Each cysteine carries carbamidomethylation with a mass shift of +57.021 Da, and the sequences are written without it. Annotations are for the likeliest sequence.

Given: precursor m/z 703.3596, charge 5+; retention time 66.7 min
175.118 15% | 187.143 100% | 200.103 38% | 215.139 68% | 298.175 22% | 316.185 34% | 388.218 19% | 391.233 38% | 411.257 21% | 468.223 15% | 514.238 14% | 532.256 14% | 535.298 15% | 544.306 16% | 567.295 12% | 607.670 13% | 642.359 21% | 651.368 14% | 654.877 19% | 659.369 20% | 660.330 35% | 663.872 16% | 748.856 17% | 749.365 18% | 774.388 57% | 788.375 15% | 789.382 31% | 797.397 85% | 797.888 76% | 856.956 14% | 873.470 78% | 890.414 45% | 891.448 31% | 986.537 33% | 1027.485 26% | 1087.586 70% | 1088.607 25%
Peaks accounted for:
175.118	y1
660.330	y6
789.382	y7
890.414	y8
1027.485	y9
514.238	y9^2
748.856	y14^2
797.397	y15^2
200.103	b2
535.298	b9^2
663.872	b12^2
788.375	y15-H2O^2
468.223	internal PPMAA
567.295	internal PPMAAV
Hits:
1) AQLHQLQLHSAVLGQSHAPPMAAVHTEGPTTER | 90%
Modified residues: none
Error: -3.6 ppm
Intensity explained: 32%
Cleavages seen: 10 of 32
Source protein: V-type proton ATPase subunit a (Tcirg1, A0A8I5ZND3)
Position in protein: 123-155
Neutral mass: 3511.762 Da
Residues whose order the peaks leave open: A1-Q2, L3-H9, S10-V12, L13-A18, P20-V24, G28-E32

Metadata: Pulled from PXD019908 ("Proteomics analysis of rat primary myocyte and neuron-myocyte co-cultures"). Origin (species): Rattus norvegicus. The proteins were cleaved with trypsin. Instrument used: Q Exactive.